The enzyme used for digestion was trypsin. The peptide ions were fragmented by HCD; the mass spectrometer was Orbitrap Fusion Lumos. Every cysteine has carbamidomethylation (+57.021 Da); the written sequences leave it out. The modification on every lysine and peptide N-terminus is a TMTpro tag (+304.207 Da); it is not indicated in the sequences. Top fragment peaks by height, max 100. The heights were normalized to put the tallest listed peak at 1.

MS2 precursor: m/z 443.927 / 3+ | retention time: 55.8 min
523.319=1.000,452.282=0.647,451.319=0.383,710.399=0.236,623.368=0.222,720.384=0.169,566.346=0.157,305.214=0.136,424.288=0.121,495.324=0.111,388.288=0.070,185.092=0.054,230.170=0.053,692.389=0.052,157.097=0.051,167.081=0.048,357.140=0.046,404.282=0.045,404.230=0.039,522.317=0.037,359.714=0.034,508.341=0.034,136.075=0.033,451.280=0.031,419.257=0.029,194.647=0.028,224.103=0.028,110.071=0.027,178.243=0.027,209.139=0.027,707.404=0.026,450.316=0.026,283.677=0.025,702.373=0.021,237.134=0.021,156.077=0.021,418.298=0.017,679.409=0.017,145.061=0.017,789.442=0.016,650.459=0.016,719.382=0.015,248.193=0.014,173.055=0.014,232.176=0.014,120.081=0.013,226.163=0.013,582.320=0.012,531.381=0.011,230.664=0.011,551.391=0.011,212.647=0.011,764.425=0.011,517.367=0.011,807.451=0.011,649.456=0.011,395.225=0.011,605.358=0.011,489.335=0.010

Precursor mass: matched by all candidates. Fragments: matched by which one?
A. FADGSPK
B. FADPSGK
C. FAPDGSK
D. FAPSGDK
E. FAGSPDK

Best fit: D

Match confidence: 0.99
Marked peaks:
| m/z | ion |
|---|---|
| 451.319 | y1 |
| 226.163 | y1(2+) |
| 566.346 | y2 |
| 283.677 | y2(2+) |
| 623.368 | y3 |
| 710.399 | y4 |
| 807.451 | y5 |
| 404.230 | y5(2+) |
| 452.282 | b1 |
| 523.319 | b2 |
| 707.404 | b4 |
| 764.425 | b5 |
| 605.358 | y3-18 |
| 692.389 | y4-18 |
| 789.442 | y5-18 |
| 395.225 | y5-18(2+) |
| 424.288 | a1 |
| 495.324 | a2 |
| 679.409 | a4 |
| 145.061 | int(SG) |
| 157.097 | int(PS-28) |
| 167.081 | int(PS-18) |
| 173.055 | int(GD) |
| 185.092 | int(PS) |
| 357.140 | int(PSGD) |
| 120.081 | imm F |
| 305.214 | cleaved tag |